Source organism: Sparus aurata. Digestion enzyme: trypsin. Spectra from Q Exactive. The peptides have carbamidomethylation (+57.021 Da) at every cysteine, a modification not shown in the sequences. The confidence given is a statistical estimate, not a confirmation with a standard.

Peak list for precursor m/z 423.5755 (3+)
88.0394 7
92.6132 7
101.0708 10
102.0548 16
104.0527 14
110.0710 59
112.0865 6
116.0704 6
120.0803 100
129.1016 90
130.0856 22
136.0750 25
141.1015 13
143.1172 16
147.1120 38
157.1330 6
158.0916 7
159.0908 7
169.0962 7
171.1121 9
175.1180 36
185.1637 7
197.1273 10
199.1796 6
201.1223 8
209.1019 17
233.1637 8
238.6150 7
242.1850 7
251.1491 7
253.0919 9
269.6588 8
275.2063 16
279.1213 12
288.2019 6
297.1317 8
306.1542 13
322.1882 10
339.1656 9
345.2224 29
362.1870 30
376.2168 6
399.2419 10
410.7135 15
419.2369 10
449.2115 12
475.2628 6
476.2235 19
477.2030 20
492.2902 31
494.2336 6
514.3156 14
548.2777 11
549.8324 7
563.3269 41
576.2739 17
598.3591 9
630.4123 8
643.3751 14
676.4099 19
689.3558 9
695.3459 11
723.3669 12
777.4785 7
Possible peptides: {"QLDHVIAFGLR": "99%"}
Modifications: none | Formula: C58H93N17O15 | Precursor mass error: +0.8 ppm | Matched intensity: 46% | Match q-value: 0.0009 | Measured neutral mass: 1267.705 Da | Order not shown by the fragments: Q1-H4
Ion assignments:
imm. F 120.0803
imm. H 110.0710
y5 563.3269
y1 175.1180
y4 492.2902
y3 345.2224
b4-NH3 477.2030
b4-H2O 476.2235
y6 676.4099
b5-NH3 576.2739
int(GL-CO) 143.1172
a1 101.0708
b6-NH3 689.3558
int(DH) 253.0919
int(GL) 171.1121
b3-H2O 339.1656
y1-NH3 158.0916
b4-H2O++ 238.6150
imm. D 88.0394
b4 494.2336
y4-NH3 475.2628
y2 288.2019
imm. R-NH3 112.0865